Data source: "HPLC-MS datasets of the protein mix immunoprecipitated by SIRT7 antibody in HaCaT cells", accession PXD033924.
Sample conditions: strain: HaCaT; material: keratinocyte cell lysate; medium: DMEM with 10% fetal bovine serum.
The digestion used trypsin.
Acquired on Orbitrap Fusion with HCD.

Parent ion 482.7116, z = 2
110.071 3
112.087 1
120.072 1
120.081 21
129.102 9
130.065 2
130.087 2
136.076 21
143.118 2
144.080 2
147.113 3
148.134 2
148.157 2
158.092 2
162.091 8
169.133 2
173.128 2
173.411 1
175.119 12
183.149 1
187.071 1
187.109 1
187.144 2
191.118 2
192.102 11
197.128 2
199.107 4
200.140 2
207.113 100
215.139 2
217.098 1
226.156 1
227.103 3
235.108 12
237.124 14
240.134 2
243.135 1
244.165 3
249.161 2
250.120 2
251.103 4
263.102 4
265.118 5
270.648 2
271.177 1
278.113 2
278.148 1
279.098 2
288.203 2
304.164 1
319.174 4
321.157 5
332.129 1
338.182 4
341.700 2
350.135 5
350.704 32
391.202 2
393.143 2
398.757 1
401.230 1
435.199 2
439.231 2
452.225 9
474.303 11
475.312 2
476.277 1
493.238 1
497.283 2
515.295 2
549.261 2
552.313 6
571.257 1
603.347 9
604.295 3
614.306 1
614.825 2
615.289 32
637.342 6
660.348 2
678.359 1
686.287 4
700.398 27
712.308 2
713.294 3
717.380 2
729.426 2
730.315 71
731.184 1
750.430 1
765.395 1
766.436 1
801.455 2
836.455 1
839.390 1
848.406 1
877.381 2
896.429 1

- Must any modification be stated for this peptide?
  None to report.

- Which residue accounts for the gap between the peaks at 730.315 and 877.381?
  It works out to 147.066, which fits phenylalanine (F) (residue mass 147.068).

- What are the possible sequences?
  SFDYNYR (confidence 0.99)

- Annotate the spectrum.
  175.12 (y1), 338.18 (y2), 452.23 (y3), 615.29 (y4), 730.32 (y5), 877.38 (y6), 235.11 (b2), 350.14 (b3), 158.09 (y1-NH3), 321.16 (y2-NH3), 435.20 (y3-NH3), 712.31 (y5-H2O), 713.29 (y5-NH3), 217.10 (b2-H2O), 207.11 (a2), 250.12 (internal YN-CO), 251.10 (internal DY-CO), 263.10 (internal FD), 278.11 (internal YN), 279.10 (internal DY), 393.14 (internal DYN), 112.09 (immonium R-NH3), 120.08 (immonium F), 136.08 (immonium Y)

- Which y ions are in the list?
  y1, y2, y3, y4, y5 and y6.